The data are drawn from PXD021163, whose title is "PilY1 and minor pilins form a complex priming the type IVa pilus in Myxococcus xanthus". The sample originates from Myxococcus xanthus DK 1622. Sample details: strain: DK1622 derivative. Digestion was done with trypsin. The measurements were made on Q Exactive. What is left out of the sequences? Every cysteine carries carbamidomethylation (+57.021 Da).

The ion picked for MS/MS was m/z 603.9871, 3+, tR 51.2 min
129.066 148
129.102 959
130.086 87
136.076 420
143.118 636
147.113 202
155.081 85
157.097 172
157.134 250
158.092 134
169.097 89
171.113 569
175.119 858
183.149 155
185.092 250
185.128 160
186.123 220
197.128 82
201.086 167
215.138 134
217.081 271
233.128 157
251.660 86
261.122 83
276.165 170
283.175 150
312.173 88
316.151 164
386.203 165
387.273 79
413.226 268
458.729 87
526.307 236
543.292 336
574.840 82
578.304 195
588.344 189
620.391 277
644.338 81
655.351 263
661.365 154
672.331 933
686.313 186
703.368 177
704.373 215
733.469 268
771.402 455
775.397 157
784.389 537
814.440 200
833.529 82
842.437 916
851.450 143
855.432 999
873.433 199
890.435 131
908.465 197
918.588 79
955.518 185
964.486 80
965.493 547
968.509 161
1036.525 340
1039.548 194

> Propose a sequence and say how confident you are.
RGTLDEVAIAEEIHTR
P(correct): 0.99
Alternatives: n/a

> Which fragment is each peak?
int VA-CO: 143.12
int AI-CO: 157.13
b3++: 158.09
int VA: 171.11
y1+: 175.12
int AI: 185.13
int TL-H2O: 197.13
int AE: 201.09
int TL: 215.14
y2+: 276.17
b7++: 386.20
y3+: 413.23
y4+: 526.31
b5+: 543.29
b11++: 578.30
a6+: 644.34
y5+: 655.35
b6+: 672.33
b7+: 771.40
y6+: 784.39
a8+: 814.44
b8+: 842.44
y7+: 855.43
b9+: 955.52
y8+: 968.51
y9+: 1039.55

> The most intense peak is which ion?
What appears at m/z 855.432 is y7+, namely the last 7 residues (AEEIHTR), charge 1+.

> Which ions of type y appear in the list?
y1, y2, y3, y4, y5, y6, y7, y8 and y9.

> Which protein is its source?
3-isopropylmalate dehydrogenase (MXAN_1283, Q1DCT3), residues 145 to 160.

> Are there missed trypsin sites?
After R1; 1 in total.